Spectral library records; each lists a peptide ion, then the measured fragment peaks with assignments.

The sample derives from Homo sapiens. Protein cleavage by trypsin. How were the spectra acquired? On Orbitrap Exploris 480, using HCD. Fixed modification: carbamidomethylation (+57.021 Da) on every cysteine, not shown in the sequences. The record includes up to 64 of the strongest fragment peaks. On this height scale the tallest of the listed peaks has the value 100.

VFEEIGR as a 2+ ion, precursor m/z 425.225
110.071=7% 120.080=67%[imm. F] 129.102=12% 136.075=7% 143.118=4%[internal IG-28] 144.065=7% 147.112=6% 159.092=9% 171.112=6%[internal IG] 175.119=13%[y1]
185.165=6% 187.107=16% 189.087=11% 203.101=30% 204.133=12% 219.148=47%[a2] 231.098=9% 247.143=11%[b2] 284.162=6% 286.181=5%
297.760=4% 318.180=7% 319.161=13% 345.221=11%[y3] 360.173=4% 375.234=11% 411.699=5% 432.243=8% 458.271=16% 474.263=27%[y4]
520.234=6% 522.266=24% 533.251=6% 571.356=17% 585.293=7%[y5-18] 603.306=100%[y5] 618.322=39%[b5] 634.324=6% 635.353=13% 636.332=6%
688.391=5% 701.325=5% 750.376=53%[y6] 841.803=5%
Posterior probability: 0.99

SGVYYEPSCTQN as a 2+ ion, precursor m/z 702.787
129.102=8% 133.048=4% 133.060=32%[y1] 136.075=39%[imm. Y] 199.107=5% 227.685=6% 230.114=20%[internal TQ] 243.109=11%[y2-18] 244.096=8%[y2-17] 244.129=35%[b3]
261.120=12%[y2] 293.112=4%[internal YE] 299.138=9% 327.127=10% 344.149=5% 345.127=10% 355.162=10% 359.203=4% 362.168=16%[y3] 364.123=4%
379.198=12%[a4] 389.184=5%[b4-18] 407.190=19%[b4] 428.162=6% 437.169=4% 446.169=10%[internal PSCT] 448.185=4% 456.172=10% 463.201=9% 491.211=5%
508.241=7% 522.203=8%[y4] 525.237=5% 536.234=10% 542.261=12%[a5] 556.220=9% 557.204=5% 570.257=12%[b5] 574.230=23%[internal PSCTQ] 600.221=5%
652.272=5% 654.279=5% 671.302=13%[a6] 672.320=4% 680.369=4% 680.874=10% 681.286=9%[b6-18] 681.888=4% 684.333=5% 688.267=7%[y6-18]
689.251=20%[y6-17] 693.853=5% 699.298=17%[b6] 706.280=100%[y6] 764.387=4% 767.386=4% 781.316=10% 835.333=13%[y7] 836.307=7% 868.453=5%
892.467=6% 894.405=4% 1008.440=5% 1174.496=5%
Posterior probability: 0.99